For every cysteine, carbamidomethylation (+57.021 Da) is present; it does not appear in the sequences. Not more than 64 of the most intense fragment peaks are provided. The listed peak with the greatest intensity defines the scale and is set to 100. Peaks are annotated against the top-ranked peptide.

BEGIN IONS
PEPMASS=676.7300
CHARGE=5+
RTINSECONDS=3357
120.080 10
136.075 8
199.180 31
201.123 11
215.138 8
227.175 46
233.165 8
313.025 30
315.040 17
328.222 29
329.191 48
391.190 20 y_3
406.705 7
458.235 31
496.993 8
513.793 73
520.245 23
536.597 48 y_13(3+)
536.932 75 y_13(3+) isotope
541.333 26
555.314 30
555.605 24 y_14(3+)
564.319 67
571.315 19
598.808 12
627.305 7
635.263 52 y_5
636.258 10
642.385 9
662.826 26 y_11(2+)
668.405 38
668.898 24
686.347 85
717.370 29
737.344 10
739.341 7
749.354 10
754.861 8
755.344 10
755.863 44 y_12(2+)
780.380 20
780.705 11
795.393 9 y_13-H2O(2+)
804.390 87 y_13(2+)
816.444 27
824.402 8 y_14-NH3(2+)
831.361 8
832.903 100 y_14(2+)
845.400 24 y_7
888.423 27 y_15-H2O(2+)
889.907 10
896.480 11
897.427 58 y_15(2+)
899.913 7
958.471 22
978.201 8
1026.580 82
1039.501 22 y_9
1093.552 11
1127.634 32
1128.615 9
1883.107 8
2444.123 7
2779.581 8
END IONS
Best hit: IRQSAGQKTTCGQGLEGPWERPPPLDESER [90%]
Modifications: only the fixed ones
Formula: C142H227N45O49S
Error: -7.1 ppm
Cleavages seen: 9 of 29
Order not fixed by the main ion series: I1-L15, E20-R21, P24-L25, D26-E27, S28-R30

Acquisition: The biological source of the sample is Homo sapiens. Fragmentation technique: HCD.